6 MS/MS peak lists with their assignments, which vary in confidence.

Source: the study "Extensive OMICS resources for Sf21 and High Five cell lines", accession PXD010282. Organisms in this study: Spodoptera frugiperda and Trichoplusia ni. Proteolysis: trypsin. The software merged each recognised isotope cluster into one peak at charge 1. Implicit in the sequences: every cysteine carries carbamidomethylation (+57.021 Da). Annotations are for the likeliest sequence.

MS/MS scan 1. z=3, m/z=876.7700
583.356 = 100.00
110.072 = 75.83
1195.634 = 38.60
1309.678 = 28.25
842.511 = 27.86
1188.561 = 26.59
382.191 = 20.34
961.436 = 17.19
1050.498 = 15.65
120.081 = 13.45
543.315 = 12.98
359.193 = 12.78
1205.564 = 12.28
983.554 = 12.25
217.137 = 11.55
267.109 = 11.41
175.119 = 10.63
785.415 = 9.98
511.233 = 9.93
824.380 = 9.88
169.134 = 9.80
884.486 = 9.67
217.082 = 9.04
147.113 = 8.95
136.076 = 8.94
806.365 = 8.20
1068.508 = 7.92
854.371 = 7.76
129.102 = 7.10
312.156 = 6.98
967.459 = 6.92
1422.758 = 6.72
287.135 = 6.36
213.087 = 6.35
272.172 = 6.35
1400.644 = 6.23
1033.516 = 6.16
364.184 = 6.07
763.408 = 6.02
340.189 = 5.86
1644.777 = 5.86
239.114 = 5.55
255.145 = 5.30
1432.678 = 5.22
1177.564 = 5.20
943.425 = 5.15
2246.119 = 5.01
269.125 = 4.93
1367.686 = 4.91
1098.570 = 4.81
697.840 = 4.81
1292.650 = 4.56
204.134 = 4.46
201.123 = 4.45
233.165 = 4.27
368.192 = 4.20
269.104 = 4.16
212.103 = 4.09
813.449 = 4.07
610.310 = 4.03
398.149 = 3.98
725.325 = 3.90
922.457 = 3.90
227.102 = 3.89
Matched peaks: 175.119 = y1 | 272.172 = y2 | 583.356 = y5 | 785.415 = y7 | 884.486 = y8 | 983.554 = y9 | 1098.570 = y10 | 1195.634 = y11 | 1309.678 = y12 | 1422.758 = y13 | 2246.119 = y20 | 382.191 = b3 | 511.233 = b4 | 725.325 = b6 | 854.371 = b7 | 967.459 = b8 | 1068.508 = b9 | 1205.564 = b10 | 1432.678 = b12 | 1644.777 = b14 | 255.145 = y2-NH3 | 1292.650 = y12-NH3 | 364.184 = b3-H2O | 1050.498 = b9-H2O | 217.137 = a2 | 1177.564 = a10 | 212.103 = int NP | 213.087 = int PD | 239.114 = int TH | 267.109 = int HE | 269.104 = int MH | 312.156 = int PDV | 398.149 = int MHE | 110.072 = imm(H)
Proposed peptide: IMHEVDELTHINPDVVSDPTLPR selected as M+1
Chance of being right: 0.90
Molecular formula: C114H183N31O38S | Bonds covered: 16 of 22 | Neutral mass: 2627.288 Da (M+1 peak)

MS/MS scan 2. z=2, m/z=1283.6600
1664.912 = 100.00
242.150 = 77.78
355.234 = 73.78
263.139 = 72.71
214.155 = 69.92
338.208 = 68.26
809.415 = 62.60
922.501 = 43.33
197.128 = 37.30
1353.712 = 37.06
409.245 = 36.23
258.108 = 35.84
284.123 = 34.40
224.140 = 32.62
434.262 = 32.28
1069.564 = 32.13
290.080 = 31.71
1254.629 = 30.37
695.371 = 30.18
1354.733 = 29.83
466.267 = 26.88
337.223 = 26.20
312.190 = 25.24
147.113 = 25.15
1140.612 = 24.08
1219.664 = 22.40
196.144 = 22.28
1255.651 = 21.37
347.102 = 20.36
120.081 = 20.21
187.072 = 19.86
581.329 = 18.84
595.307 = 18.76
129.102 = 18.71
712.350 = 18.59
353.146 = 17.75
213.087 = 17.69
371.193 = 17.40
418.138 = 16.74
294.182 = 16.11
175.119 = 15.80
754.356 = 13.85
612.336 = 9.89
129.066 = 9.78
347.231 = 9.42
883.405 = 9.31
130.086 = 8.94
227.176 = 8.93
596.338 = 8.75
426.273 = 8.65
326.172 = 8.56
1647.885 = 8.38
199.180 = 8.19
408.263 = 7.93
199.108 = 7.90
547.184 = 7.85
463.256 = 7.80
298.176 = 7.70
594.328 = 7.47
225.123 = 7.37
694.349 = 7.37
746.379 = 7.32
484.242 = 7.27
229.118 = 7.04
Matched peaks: 147.113 = y1 | 347.231 = y3 | 434.262 = y4 | 581.329 = y5 | 695.371 = y6 | 809.415 = y7 | 922.501 = y8 | 1069.564 = y9 | 1140.612 = y10 | 1254.629 = y11 | 1353.712 = y12 | 1664.912 = y15 | 242.150 = b2 | 355.234 = b3 | 426.273 = b4 | 612.336 = b6 | 129.102 = y1-H2O | 130.086 = y1-NH3 | 1647.885 = y15-NH3 | 224.140 = b2-H2O | 225.123 = b2-NH3 | 337.223 = b3-H2O | 338.208 = b3-NH3 | 408.263 = b4-H2O | 409.245 = b4-NH3 | 466.267 = b5-NH3 | 594.328 = b6-H2O | 595.307 = b6-NH3 | 754.356 = b7-H2O | 883.405 = b8-H2O | 214.155 = a2 | 129.066 = int AG | 187.072 = int GE | 199.108 = int PT | 199.180 = int LL-CO | 227.176 = int LL | 258.108 = int AGE | 290.080 = int EC | 294.182 = int PTI-H2O | 312.190 = int PTI | 347.102 = int GEC | 371.193 = int LAGE | 418.138 = int AGEC | 596.338 = int PTIVNA | 120.081 = imm(F)
Proposed peptide: QLLAGECEPTIVNAFLNNFSSLK selected as M+1
Chance of being right: 0.99
Molecular formula: C114H181N29O36S | Bonds covered: 16 of 22 | Neutral mass: 2565.305 Da (M+1 peak)

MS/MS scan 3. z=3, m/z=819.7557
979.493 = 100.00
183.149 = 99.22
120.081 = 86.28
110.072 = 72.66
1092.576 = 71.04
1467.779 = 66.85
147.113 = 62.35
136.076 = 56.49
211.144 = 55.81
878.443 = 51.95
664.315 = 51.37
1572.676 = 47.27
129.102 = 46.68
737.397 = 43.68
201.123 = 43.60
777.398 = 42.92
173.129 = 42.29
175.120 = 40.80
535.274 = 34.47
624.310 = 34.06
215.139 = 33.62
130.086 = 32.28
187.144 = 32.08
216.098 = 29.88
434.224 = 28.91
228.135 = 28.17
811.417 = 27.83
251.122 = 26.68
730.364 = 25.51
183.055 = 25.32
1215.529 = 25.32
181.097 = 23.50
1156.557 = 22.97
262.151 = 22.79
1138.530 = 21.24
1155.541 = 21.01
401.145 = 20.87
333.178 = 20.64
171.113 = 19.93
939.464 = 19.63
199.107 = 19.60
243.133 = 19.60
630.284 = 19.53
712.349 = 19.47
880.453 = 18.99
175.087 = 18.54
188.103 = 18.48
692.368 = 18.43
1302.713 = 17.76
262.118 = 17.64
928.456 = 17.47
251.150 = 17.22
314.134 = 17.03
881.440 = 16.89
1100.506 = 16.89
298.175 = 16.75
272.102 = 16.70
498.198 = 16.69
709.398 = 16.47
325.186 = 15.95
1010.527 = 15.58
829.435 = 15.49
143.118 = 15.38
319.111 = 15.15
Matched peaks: 147.113 = y1 | 333.178 = y3 | 434.224 = y4 | 535.274 = y5 | 664.315 = y6 | 777.398 = y7 | 878.443 = y8 | 979.493 = y9 | 1092.576 = y10 | 1302.713 = y12 | 216.098 = b2 | 624.310 = b6 | 737.397 = b7 | 939.464 = b8 | 1155.541 = b10 | 129.102 = y1-H2O | 130.086 = y1-NH3 | 188.103 = a2 | 709.398 = a7 | 314.134 = int SEP | 110.072 = imm(H)
Proposed peptide: NTTGIHLW(ox)SEPIITTLETTGEK
Chance of being right: 0.90
Molecular formula: C108H173N27O38 | Bonds covered: 14 of 21 | Neutral mass: 2456.245 Da

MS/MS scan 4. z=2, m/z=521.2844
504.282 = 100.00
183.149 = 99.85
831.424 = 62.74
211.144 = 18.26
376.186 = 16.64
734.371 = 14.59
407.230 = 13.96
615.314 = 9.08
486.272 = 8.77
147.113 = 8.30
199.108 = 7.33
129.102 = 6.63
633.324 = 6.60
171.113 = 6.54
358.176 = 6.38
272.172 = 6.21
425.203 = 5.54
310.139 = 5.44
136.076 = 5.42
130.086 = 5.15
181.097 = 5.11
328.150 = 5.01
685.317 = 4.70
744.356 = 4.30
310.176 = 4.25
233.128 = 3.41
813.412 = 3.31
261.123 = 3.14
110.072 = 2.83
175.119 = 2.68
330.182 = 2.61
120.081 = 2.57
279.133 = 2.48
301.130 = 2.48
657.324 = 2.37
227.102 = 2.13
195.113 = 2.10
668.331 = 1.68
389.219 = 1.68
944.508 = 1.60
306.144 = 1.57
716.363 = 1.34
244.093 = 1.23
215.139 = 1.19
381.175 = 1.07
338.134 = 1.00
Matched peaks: 147.113 = y1 | 310.176 = y2 | 407.230 = y3 | 504.282 = y4 | 633.324 = y5 | 734.371 = y6 | 831.424 = y7 | 944.508 = y8 | 211.144 = b2 | 129.102 = y1-H2O | 130.086 = y1-NH3 | 389.219 = y3-H2O | 486.272 = y4-H2O | 615.314 = y5-H2O | 716.363 = y6-H2O | 813.412 = y7-H2O | 183.149 = a2 | 171.113 = int PT-CO | 181.097 = int PT-H2O | 195.113 = int PP | 199.108 = int PT | 227.102 = int EP | 233.128 = int PY-CO | 261.123 = int PY | 310.139 = int PTE-H2O | 328.150 = int PTE | 358.176 = int PPY | 425.203 = int PTEP | 685.317 = int PTEPPY | 136.076 = imm(Y)
Proposed peptide: PLPTEPPYK
Chance of being right: 0.99
Molecular formula: C50H76N10O14 | Bonds covered: 8 of 8 | Neutral mass: 1040.554 Da

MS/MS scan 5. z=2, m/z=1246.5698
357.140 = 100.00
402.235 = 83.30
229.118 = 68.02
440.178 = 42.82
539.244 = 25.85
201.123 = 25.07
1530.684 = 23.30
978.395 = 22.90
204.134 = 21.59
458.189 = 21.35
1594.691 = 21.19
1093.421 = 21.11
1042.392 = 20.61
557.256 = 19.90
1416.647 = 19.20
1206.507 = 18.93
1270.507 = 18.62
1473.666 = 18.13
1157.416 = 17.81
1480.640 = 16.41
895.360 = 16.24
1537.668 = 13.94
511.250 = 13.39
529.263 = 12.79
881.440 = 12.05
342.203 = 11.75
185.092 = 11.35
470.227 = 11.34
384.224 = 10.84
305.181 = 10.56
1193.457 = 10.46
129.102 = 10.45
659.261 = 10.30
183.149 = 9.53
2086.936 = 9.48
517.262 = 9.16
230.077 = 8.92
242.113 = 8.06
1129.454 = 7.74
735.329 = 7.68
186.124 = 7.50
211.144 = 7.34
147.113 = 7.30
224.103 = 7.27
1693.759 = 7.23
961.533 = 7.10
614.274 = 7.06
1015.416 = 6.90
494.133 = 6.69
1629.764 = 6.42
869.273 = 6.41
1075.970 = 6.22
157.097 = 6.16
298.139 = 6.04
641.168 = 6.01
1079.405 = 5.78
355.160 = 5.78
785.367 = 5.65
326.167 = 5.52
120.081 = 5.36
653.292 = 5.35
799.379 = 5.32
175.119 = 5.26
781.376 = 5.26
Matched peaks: 147.113 = y1 | 204.134 = y2 | 305.181 = y3 | 402.235 = y4 | 517.262 = y5 | 735.329 = y6 | 895.360 = y7 | 1042.392 = y8 | 1157.416 = y9 | 1270.507 = y10 | 1480.640 = y12 | 1537.668 = y13 | 1594.691 = y14 | 1693.759 = y15 | 1075.970 = y20 2+ | 229.118 = b2 | 342.203 = b3 | 799.379 = b8 | 129.102 = y1-H2O | 186.124 = y2-H2O | 384.224 = y4-H2O | 978.395 = y8-CH4SO | 1093.421 = y9-CH4SO | 1206.507 = y10-CH4SO | 1416.647 = y12-CH4SO | 1473.666 = y13-CH4SO | 1530.684 = y14-CH4SO | 1629.764 = y15-CH4SO | 2086.936 = y20-CH4SO | 781.376 = b8-H2O | 201.123 = a2 | 157.097 = int VG | 183.149 = int LP-CO | 185.092 = int PS | 211.144 = int LP | 224.103 = int PSG-H2O | 242.113 = int PSG | 357.140 = int PSGD | 458.189 = int PSGDT | 494.133 = int CW(diox)D | 557.256 = int PSGDTV | 641.168 = int DM(ox)CW(diox)
Proposed peptide: VELPSGDTVGGPILDM(ox)CW(diox)DPTGK
Chance of being right: 0.90
Molecular formula: C106H166N26O39S2 | Bonds covered: 16 of 22 | Neutral mass: 2491.125 Da

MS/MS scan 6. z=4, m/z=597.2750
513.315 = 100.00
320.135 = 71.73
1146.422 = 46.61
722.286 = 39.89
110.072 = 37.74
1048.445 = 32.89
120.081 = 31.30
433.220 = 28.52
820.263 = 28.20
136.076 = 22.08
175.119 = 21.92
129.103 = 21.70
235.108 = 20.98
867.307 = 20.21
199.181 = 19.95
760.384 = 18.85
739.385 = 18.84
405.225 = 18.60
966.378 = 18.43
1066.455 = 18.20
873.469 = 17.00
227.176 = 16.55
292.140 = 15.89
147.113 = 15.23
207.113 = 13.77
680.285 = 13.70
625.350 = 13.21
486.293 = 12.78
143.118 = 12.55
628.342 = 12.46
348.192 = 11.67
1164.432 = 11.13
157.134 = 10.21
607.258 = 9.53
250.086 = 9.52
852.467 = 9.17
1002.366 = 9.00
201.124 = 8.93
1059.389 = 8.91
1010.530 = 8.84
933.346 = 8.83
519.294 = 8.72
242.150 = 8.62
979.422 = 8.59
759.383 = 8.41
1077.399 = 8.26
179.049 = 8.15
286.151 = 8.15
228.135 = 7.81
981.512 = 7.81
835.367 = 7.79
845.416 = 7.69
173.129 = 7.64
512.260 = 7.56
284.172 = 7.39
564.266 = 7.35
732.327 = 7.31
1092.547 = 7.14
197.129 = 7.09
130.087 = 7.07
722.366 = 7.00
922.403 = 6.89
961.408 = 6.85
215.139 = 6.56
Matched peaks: 147.113 = y1 | 284.172 = y2 | 512.260 = y4 | 739.385 = y6 | 852.467 = y7 | 981.512 = y8 | 286.151 = b2 | 820.263 = b6 | 933.346 = b7 | 1077.399 = b9 | 1164.432 = b10 | 129.103 = y1-H2O | 130.087 = y1-NH3 | 722.366 = y6-NH3 | 1092.547 = y9-NH3 | 607.258 = b5-H3PO4 | 722.286 = b6-H3PO4 | 835.367 = b7-H3PO4 | 922.403 = b8-H3PO4 | 1002.366 = b8-H2O | 979.422 = b9-H3PO4 | 1059.389 = b9-H2O | 1066.455 = b10-H3PO4 | 1146.422 = b10-H2O | 110.072 = imm(H)
Proposed peptide: RES(ph)HDDLSGSLQELNLNNHK
Chance of being right: 0.60
Runners-up: another sequence or form (confidence 0.40)
Neutral mass: 2385.071 Da